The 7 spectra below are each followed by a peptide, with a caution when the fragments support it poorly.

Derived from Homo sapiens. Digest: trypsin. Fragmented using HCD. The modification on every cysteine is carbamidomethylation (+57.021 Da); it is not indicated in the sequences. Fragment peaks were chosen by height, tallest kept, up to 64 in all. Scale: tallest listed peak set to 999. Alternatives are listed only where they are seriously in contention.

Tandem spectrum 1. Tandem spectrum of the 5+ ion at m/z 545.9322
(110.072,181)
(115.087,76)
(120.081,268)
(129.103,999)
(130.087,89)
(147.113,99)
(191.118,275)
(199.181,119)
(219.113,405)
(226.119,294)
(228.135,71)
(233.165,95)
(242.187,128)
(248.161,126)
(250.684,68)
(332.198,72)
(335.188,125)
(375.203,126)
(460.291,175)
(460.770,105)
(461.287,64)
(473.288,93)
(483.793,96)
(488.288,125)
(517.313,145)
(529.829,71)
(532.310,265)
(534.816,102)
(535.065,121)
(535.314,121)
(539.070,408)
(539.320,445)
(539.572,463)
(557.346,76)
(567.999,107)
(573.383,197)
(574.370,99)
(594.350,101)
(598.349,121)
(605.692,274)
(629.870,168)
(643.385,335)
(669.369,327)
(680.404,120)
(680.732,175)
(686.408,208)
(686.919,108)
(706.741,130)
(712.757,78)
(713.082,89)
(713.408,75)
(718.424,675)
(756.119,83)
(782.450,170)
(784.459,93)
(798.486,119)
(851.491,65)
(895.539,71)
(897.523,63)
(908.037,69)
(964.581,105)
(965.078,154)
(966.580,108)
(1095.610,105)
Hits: {"LKAFIPQLLSRLHIEALLHGNITK": 0.99}
Mods: none
Peak annotations:
(110.072,181) "imm. H"
(115.087,76) "unknown"
(120.081,268) "imm. F"
(129.103,999) "y1-H2O"
(130.087,89) "y1-NH3"
(147.113,99) "y1"
(191.118,275) "unknown"
(199.181,119) "unknown"
(219.113,405) "unknown"
(226.119,294) "unknown"
(228.135,71) "unknown"
(233.165,95) "unknown"
(242.187,128) "b2"
(248.161,126) "y2"
(250.684,68) "unknown"
(332.198,72) "int. AFI"
(335.188,125) "y6^2+"
(375.203,126) "unknown"
(460.291,175) "b4"
(460.770,105) "unknown"
(461.287,64) "unknown"
(473.288,93) "unknown"
(483.793,96) "y9^2+"
(488.288,125) "unknown"
(517.313,145) "unknown"
(529.829,71) "unknown"
(532.310,265) "y5"
(534.816,102) "unknown"
(535.065,121) "unknown"
(535.314,121) "unknown"
(539.070,408) "unknown"
(539.320,445) "int. PQLLS"
(539.572,463) "unknown"
(557.346,76) "unknown"
(567.999,107) "y15^3+"
(573.383,197) "b5"
(574.370,99) "unknown"
(594.350,101) "unknown"
(598.349,121) "unknown"
(605.692,274) "y16^3+"
(629.870,168) "unknown"
(643.385,335) "y17^3+"
(669.369,327) "y6"
(680.404,120) "unknown"
(680.732,175) "unknown"
(686.408,208) "unknown"
(686.919,108) "unknown"
(706.741,130) "unknown"
(712.757,78) "unknown"
(713.082,89) "unknown"
(713.408,75) "unknown"
(718.424,675) "y19^3+"
(756.119,83) "y20^3+"
(782.450,170) "y7"
(784.459,93) "unknown"
(798.486,119) "b7"
(851.491,65) "y15^2+"
(895.539,71) "y8"
(897.523,63) "unknown"
(908.037,69) "y16^2+"
(964.581,105) "y17^2+"
(965.078,154) "y17^2+ 13C"
(966.580,108) "y9"
(1095.610,105) "y10"

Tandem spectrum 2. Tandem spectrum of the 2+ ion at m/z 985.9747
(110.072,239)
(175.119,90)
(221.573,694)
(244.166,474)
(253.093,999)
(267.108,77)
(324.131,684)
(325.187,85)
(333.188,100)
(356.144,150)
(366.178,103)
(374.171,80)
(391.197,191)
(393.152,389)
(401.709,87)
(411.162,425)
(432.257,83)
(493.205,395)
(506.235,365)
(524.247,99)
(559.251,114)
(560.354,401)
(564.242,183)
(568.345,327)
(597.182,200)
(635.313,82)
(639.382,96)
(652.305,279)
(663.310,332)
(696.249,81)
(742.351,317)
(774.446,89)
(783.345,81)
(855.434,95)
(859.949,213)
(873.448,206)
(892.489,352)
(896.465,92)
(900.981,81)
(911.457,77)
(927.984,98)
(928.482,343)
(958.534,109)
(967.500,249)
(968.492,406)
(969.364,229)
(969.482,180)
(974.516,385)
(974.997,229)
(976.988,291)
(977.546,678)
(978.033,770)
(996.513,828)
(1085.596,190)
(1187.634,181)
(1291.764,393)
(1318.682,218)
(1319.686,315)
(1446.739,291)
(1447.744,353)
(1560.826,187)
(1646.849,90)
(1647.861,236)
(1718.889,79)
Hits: {"DHASIQMNVAEVDKVTGR isolated at M+1": 0.75, "DHASIQ(deam)MNVAEVDKVTGR": 0.05, "DHASIQMN(deam)VAEVDKVTGR": 0.05}
Peak annotations for the first candidate:
(110.072,239) "imm. H"
(175.119,90) "y1"
(221.573,694) "unknown"
(244.166,474) "unknown"
(253.093,999) "b2"
(267.108,77) "unknown"
(324.131,684) "b3"
(325.187,85) "unknown"
(333.188,100) "y3"
(356.144,150) "unknown"
(366.178,103) "unknown"
(374.171,80) "unknown"
(391.197,191) "unknown"
(393.152,389) "b4-H2O"
(401.709,87) "unknown"
(411.162,425) "b4"
(432.257,83) "y4"
(493.205,395) "unknown"
(506.235,365) "b5-H2O"
(524.247,99) "b5"
(559.251,114) "unknown"
(560.354,401) "y5"
(564.242,183) "unknown"
(568.345,327) "unknown"
(597.182,200) "unknown"
(635.313,82) "unknown"
(639.382,96) "unknown"
(652.305,279) "b6"
(663.310,332) "unknown"
(696.249,81) "unknown"
(742.351,317) "unknown"
(774.446,89) "y7"
(783.345,81) "b7"
(855.434,95) "unknown"
(859.949,213) "unknown"
(873.448,206) "unknown"
(892.489,352) "unknown"
(896.465,92) "unknown"
(900.981,81) "unknown"
(911.457,77) "unknown"
(927.984,98) "y17^2+"
(928.482,343) "y17^2+ 13C"
(958.534,109) "unknown"
(967.500,249) "unknown"
(968.492,406) "unknown"
(969.364,229) "unknown"
(969.482,180) "unknown"
(974.516,385) "unknown"
(974.997,229) "unknown"
(976.988,291) "unknown"
(977.546,678) "unknown"
(978.033,770) "unknown"
(996.513,828) "unknown"
(1085.596,190) "unknown"
(1187.634,181) "y11"
(1291.764,393) "unknown"
(1318.682,218) "y12"
(1319.686,315) "y12 13C"
(1446.739,291) "y13"
(1447.744,353) "y13 13C"
(1560.826,187) "unknown"
(1646.849,90) "y15"
(1647.861,236) "y15 13C"
(1718.889,79) "unknown"

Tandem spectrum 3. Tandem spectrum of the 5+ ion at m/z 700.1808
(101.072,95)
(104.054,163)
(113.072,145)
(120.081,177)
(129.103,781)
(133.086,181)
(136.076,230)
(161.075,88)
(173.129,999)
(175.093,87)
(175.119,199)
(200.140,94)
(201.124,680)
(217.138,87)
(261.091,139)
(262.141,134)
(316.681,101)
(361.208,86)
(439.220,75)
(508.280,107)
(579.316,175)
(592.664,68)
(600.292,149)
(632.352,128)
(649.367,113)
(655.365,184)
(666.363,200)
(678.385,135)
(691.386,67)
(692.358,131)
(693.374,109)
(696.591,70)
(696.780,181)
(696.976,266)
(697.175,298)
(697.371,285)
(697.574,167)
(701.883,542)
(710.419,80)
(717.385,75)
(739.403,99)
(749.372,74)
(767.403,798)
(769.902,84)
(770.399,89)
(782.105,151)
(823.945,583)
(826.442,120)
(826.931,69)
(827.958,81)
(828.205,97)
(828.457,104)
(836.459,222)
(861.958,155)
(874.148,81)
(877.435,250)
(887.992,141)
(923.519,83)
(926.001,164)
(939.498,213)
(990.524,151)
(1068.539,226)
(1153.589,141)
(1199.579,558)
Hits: {"GMFRTVGQLYKEQLAKLMATLRNTNPNFVR": 0.99}
Mods: none
Peak annotations:
(101.072,95) "imm. Q"
(104.054,163) "imm. M"
(113.072,145) "unknown"
(120.081,177) "imm. F"
(129.103,781) "unknown"
(133.086,181) "unknown"
(136.076,230) "imm. Y"
(161.075,88) "a2"
(173.129,999) "int. TV-CO"
(175.093,87) "unknown"
(175.119,199) "y1"
(200.140,94) "int. AK"
(201.124,680) "int. TV"
(217.138,87) "unknown"
(261.091,139) "unknown"
(262.141,134) "unknown"
(316.681,101) "y5^2+"
(361.208,86) "unknown"
(439.220,75) "b8^2+"
(508.280,107) "unknown"
(579.316,175) "unknown"
(592.664,68) "unknown"
(600.292,149) "unknown"
(632.352,128) "y5"
(649.367,113) "unknown"
(655.365,184) "b17^3+"
(666.363,200) "y11^2+"
(678.385,135) "unknown"
(691.386,67) "unknown"
(692.358,131) "b6"
(693.374,109) "y12-NH3^2+"
(696.591,70) "unknown"
(696.780,181) "precursor-NH3^5+"
(696.976,266) "precursor-NH3^5+ 13C"
(697.175,298) "precursor-NH3^5+ 13C2"
(697.371,285) "precursor-NH3^5+ 13C3"
(697.574,167) "unknown"
(701.883,542) "y12^2+"
(710.419,80) "unknown"
(717.385,75) "unknown"
(739.403,99) "y19^3+"
(749.372,74) "b7"
(767.403,798) "y13^2+"
(769.902,84) "b13^2+"
(770.399,89) "b13^2+ 13C"
(782.105,151) "y20^3+"
(823.945,583) "y14^2+"
(826.442,120) "b14^2+"
(826.931,69) "unknown"
(827.958,81) "unknown"
(828.205,97) "unknown"
(828.457,104) "unknown"
(836.459,222) "y21^3+"
(861.958,155) "b15^2+"
(874.148,81) "y22^3+"
(877.435,250) "b8"
(887.992,141) "y15^2+"
(923.519,83) "y16^2+"
(926.001,164) "b16^2+"
(939.498,213) "unknown"
(990.524,151) "b9"
(1068.539,226) "unknown"
(1153.589,141) "b10"
(1199.579,558) "unknown"

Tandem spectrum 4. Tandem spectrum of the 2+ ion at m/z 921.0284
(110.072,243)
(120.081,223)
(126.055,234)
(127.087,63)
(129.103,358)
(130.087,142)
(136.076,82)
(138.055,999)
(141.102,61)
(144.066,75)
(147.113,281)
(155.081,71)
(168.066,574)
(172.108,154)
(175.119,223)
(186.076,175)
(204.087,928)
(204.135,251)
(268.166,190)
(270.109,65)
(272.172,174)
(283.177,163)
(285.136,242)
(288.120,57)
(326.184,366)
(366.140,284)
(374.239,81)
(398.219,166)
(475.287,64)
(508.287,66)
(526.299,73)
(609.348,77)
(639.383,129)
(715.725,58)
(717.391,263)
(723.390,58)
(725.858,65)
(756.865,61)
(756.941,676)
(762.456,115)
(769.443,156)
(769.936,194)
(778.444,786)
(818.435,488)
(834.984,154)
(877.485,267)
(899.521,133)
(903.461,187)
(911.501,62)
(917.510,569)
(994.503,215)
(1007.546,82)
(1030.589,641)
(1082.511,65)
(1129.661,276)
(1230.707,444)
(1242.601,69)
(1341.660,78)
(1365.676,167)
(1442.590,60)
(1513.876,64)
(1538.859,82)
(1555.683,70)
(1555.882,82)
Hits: {"ATIPGK(carb)TVIVTGANTGIGK": 0.99}
Mods: carbamylation on K6
Peak annotations:
(110.072,243) "unknown"
(120.081,223) "unknown"
(126.055,234) "unknown"
(127.087,63) "unknown"
(129.103,358) "y1-H2O"
(130.087,142) "y1-NH3"
(136.076,82) "unknown"
(138.055,999) "unknown"
(141.102,61) "unknown"
(144.066,75) "unknown"
(147.113,281) "y1"
(155.081,71) "b2-H2O"
(168.066,574) "unknown"
(172.108,154) "unknown"
(175.119,223) "unknown"
(186.076,175) "unknown"
(204.087,928) "unknown"
(204.135,251) "y2"
(268.166,190) "b3-H2O"
(270.109,65) "unknown"
(272.172,174) "unknown"
(283.177,163) "unknown"
(285.136,242) "unknown"
(288.120,57) "unknown"
(326.184,366) "int. PGK(carb)"
(366.140,284) "unknown"
(374.239,81) "y4"
(398.219,166) "unknown"
(475.287,64) "y5"
(508.287,66) "unknown"
(526.299,73) "int. PGK(carb)TV"
(609.348,77) "unknown"
(639.383,129) "int. PGK(carb)TVI"
(715.725,58) "unknown"
(717.391,263) "y8"
(723.390,58) "unknown"
(725.858,65) "unknown"
(756.865,61) "unknown"
(756.941,676) "unknown"
(762.456,115) "unknown"
(769.443,156) "y16-H2O^2+"
(769.936,194) "y16-NH3^2+"
(778.444,786) "y16^2+"
(818.435,488) "y9"
(834.984,154) "y17^2+"
(877.485,267) "unknown"
(899.521,133) "unknown"
(903.461,187) "unknown"
(911.501,62) "unknown"
(917.510,569) "y10"
(994.503,215) "unknown"
(1007.546,82) "unknown"
(1030.589,641) "y11"
(1082.511,65) "unknown"
(1129.661,276) "y12"
(1230.707,444) "y13"
(1242.601,69) "unknown"
(1341.660,78) "unknown"
(1365.676,167) "unknown"
(1442.590,60) "unknown"
(1513.876,64) "unknown"
(1538.859,82) "y16-NH3"
(1555.683,70) "unknown"
(1555.882,82) "y16"

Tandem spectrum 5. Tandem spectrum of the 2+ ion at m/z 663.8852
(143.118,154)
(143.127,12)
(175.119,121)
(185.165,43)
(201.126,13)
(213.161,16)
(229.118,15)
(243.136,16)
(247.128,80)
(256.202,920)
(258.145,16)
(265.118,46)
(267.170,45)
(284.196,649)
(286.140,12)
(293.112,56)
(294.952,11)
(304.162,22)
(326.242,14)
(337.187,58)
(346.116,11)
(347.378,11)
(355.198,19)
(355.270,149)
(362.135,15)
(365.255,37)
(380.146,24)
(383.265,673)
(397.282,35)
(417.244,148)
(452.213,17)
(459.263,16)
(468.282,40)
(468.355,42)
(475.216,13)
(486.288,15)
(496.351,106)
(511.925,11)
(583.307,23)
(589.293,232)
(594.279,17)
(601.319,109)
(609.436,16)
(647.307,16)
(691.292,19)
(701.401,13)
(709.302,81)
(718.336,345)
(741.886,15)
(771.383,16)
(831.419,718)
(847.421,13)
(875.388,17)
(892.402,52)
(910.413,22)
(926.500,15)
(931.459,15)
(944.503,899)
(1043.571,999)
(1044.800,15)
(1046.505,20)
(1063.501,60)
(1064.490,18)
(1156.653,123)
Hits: {"(ac)-KLVIIEGDLER": 0.80, "K(ac)LVIIEGDLER": 0.20}
Peak annotations for the first candidate:
(143.118,154) "a1"
(143.127,12) "unknown"
(175.119,121) "y1"
(185.165,43) "int. LV-CO"
(201.126,13) "unknown"
(213.161,16) "int. LV"
(229.118,15) "int. DL"
(243.136,16) "int. IE"
(247.128,80) "unknown"
(256.202,920) "a2"
(258.145,16) "unknown"
(265.118,46) "unknown"
(267.170,45) "b2-NH3"
(284.196,649) "b2"
(286.140,12) "int. GDL"
(293.112,56) "unknown"
(294.952,11) "unknown"
(304.162,22) "y2"
(326.242,14) "int. LVI"
(337.187,58) "unknown"
(346.116,11) "unknown"
(347.378,11) "unknown"
(355.198,19) "unknown"
(355.270,149) "a3"
(362.135,15) "unknown"
(365.255,37) "b3-H2O"
(380.146,24) "unknown"
(383.265,673) "b3"
(397.282,35) "unknown"
(417.244,148) "y3"
(452.213,17) "unknown"
(459.263,16) "unknown"
(468.282,40) "unknown"
(468.355,42) "a4"
(475.216,13) "unknown"
(486.288,15) "unknown"
(496.351,106) "b4"
(511.925,11) "unknown"
(583.307,23) "unknown"
(589.293,232) "y5"
(594.279,17) "unknown"
(601.319,109) "unknown"
(609.436,16) "b5"
(647.307,16) "unknown"
(691.292,19) "unknown"
(701.401,13) "unknown"
(709.302,81) "unknown"
(718.336,345) "y6"
(741.886,15) "unknown"
(771.383,16) "unknown"
(831.419,718) "y7"
(847.421,13) "unknown"
(875.388,17) "unknown"
(892.402,52) "unknown"
(910.413,22) "unknown"
(926.500,15) "y8-H2O"
(931.459,15) "unknown"
(944.503,899) "y8"
(1043.571,999) "y9"
(1044.800,15) "unknown"
(1046.505,20) "unknown"
(1063.501,60) "unknown"
(1064.490,18) "unknown"
(1156.653,123) "y10"

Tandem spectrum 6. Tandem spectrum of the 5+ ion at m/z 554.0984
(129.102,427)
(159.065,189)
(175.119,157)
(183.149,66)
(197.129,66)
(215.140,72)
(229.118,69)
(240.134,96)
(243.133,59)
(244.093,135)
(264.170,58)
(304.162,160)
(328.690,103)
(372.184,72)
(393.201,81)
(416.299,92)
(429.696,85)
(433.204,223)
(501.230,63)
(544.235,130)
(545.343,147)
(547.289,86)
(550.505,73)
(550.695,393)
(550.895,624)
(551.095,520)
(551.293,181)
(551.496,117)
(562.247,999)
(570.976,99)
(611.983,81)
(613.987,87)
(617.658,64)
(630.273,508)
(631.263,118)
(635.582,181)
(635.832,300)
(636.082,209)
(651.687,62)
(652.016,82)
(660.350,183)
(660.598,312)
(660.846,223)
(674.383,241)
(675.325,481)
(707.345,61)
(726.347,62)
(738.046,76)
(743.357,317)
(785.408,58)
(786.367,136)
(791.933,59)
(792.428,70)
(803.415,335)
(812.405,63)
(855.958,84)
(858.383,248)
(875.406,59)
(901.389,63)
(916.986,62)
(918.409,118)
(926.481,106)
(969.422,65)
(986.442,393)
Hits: {"KVAEKEELEQGSRPAPTLEEEKIR": 0.90}
Mods: none
Peak annotations:
(129.102,427) "unknown"
(159.065,189) "unknown"
(175.119,157) "y1"
(183.149,66) "unknown"
(197.129,66) "unknown"
(215.140,72) "unknown"
(229.118,69) "unknown"
(240.134,96) "unknown"
(243.133,59) "unknown"
(244.093,135) "unknown"
(264.170,58) "y4-H2O^2+"
(304.162,160) "unknown"
(328.690,103) "y5-H2O^2+"
(372.184,72) "unknown"
(393.201,81) "unknown"
(416.299,92) "y3"
(429.696,85) "unknown"
(433.204,223) "unknown"
(501.230,63) "unknown"
(544.235,130) "unknown"
(545.343,147) "y4"
(547.289,86) "unknown"
(550.505,73) "unknown"
(550.695,393) "precursor-NH3^5+"
(550.895,624) "precursor-NH3^5+ 13C"
(551.095,520) "precursor-NH3^5+ 13C2"
(551.293,181) "precursor-NH3^5+ 13C3"
(551.496,117) "unknown"
(562.247,999) "unknown"
(570.976,99) "y15^3+"
(611.983,81) "unknown"
(613.987,87) "y16^3+"
(617.658,64) "b17^3+"
(630.273,508) "unknown"
(631.263,118) "unknown"
(635.582,181) "unknown"
(635.832,300) "unknown"
(636.082,209) "unknown"
(651.687,62) "y17^3+"
(652.016,82) "y17^3+ 13C"
(660.350,183) "unknown"
(660.598,312) "unknown"
(660.846,223) "unknown"
(674.383,241) "y5"
(675.325,481) "unknown"
(707.345,61) "unknown"
(726.347,62) "unknown"
(738.046,76) "unknown"
(743.357,317) "unknown"
(785.408,58) "y6-H2O"
(786.367,136) "unknown"
(791.933,59) "y14^2+"
(792.428,70) "y14^2+ 13C"
(803.415,335) "y6"
(812.405,63) "unknown"
(855.958,84) "y15^2+"
(858.383,248) "unknown"
(875.406,59) "unknown"
(901.389,63) "unknown"
(916.986,62) "b17-H2O^2+"
(918.409,118) "unknown"
(926.481,106) "unknown"
(969.422,65) "unknown"
(986.442,393) "unknown"

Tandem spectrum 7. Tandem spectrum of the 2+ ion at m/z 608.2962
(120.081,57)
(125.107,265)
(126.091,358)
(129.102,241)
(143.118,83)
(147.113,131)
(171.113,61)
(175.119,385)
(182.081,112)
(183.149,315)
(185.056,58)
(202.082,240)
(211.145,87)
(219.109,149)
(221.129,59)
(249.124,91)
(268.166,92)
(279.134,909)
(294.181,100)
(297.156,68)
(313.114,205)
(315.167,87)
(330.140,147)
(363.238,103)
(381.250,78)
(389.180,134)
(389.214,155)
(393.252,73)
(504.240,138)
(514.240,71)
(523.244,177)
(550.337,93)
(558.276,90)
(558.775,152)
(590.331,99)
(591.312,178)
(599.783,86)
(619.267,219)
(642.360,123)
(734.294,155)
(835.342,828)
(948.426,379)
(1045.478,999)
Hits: {"(ac)-KPITDDDVDR": 0.99}
Mods: acetylation on the N-terminus
Peak annotations:
(120.081,57) "unknown"
(125.107,265) "unknown"
(126.091,358) "unknown"
(129.102,241) "unknown"
(143.118,83) "a1"
(147.113,131) "unknown"
(171.113,61) "b1"
(175.119,385) "y1"
(182.081,112) "unknown"
(183.149,315) "int. PI-CO"
(185.056,58) "unknown"
(202.082,240) "unknown"
(211.145,87) "int. PI"
(219.109,149) "unknown"
(221.129,59) "unknown"
(249.124,91) "unknown"
(268.166,92) "b2"
(279.134,909) "unknown"
(294.181,100) "unknown"
(297.156,68) "unknown"
(313.114,205) "unknown"
(315.167,87) "unknown"
(330.140,147) "unknown"
(363.238,103) "b3-H2O"
(381.250,78) "b3"
(389.180,134) "unknown"
(389.214,155) "y3"
(393.252,73) "unknown"
(504.240,138) "y4"
(514.240,71) "y9-H2O^2+"
(523.244,177) "y9^2+"
(550.337,93) "unknown"
(558.276,90) "unknown"
(558.775,152) "unknown"
(590.331,99) "unknown"
(591.312,178) "unknown"
(599.783,86) "precursor-NH3^2+"
(619.267,219) "y5"
(642.360,123) "unknown"
(734.294,155) "y6"
(835.342,828) "y7"
(948.426,379) "y8"
(1045.478,999) "y9"